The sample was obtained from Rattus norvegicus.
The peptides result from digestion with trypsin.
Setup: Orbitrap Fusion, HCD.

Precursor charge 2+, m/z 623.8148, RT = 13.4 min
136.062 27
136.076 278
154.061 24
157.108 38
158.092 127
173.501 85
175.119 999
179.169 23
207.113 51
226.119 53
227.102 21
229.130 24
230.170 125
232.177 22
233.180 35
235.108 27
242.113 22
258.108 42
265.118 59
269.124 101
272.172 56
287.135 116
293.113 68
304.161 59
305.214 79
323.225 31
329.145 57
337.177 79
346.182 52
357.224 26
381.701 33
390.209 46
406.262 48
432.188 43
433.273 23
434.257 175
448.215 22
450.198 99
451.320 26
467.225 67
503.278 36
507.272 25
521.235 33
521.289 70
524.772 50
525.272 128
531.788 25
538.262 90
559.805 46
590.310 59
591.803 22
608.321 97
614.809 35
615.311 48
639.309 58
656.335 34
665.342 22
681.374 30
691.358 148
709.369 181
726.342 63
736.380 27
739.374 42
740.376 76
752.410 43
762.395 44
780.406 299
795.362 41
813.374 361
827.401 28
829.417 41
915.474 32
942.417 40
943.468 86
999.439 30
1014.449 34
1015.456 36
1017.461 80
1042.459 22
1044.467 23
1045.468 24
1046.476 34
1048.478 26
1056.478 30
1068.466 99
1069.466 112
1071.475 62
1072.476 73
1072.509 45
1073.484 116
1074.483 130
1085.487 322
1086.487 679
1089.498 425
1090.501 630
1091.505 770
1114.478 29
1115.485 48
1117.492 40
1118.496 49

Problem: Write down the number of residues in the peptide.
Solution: Residues: 8.

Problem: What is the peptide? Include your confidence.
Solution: [TMTpro]-ESSTAYER
How sure: 0.99
Competing matches: none close

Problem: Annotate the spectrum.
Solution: 136.076: Imm-Y, 157.108: y1-H2O, 158.092: y1-NH3, 175.119: y1, 287.135: y2-NH3, 304.161: y2, 305.214: tag ion, 406.262: a1, 434.257: b1, 450.198: y3-NH3, 467.225: y3, 503.278: b2-H2O, 521.235: y4-NH3, 521.289: b2, 538.262: y4, 590.310: b3-H2O, 608.321: b3, 614.809: precursor-H2O^2+, 615.311: precursor-H2O^2+ M+1, 639.309: y5, 681.374: a4, 691.358: b4-H2O, 709.369: b4, 726.342: y6, 752.410: a5, 762.395: b5-H2O, 780.406: b5, 795.362: y7-H2O, 813.374: y7, 915.474: a6, 943.468: b6, 1072.509: b7

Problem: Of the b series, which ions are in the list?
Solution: b1, b2, b3, b4, b5, b6 and b7.

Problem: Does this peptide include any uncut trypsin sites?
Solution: No missed sites.